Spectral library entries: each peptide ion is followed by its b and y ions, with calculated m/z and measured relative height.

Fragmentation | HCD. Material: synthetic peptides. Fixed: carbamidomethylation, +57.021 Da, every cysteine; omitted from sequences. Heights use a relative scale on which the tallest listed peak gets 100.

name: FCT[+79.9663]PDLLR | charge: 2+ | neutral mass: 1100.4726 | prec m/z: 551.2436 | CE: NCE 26
#m/z	rel. int. [%]	annotation
175.119	10	y1
288.203	6	y2
307.187	14	y5^2
308.106	39	b2
401.287	10	y3
477.709	34	y7^2
489.120	19	b3
516.314	6	y4
613.367	100	y5
701.200	3	b5
794.381	18	y6
954.411	9	y7
$$$$

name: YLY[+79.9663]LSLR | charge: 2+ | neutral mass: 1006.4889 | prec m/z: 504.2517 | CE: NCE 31
#m/z	rel. int. [%]	annotation
175.119	9	y1
277.155	13	b2
288.203	4	y2
375.235	12	y3
422.720	19	y6^2
488.319	24	y4
520.184	9	b3
731.349	100	y5
844.433	40	y6
$$$$

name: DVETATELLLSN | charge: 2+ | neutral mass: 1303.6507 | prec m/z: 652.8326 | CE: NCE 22
#m/z	rel. int. [%]	annotation
133.061	44	y1
215.103	20	b2
220.093	100	y2
333.177	33	y3
344.145	11	b3
445.193	7	b4
446.261	18	y4
516.230	8	b5
559.345	13	y5
617.278	8	b6
688.388	9	y6
746.320	6	b7
789.435	13	y7
859.404	25	b8
961.520	5	y9
972.488	37	b9
1085.573	19	b10
1090.563	5	y10
1172.604	8	b11
$$$$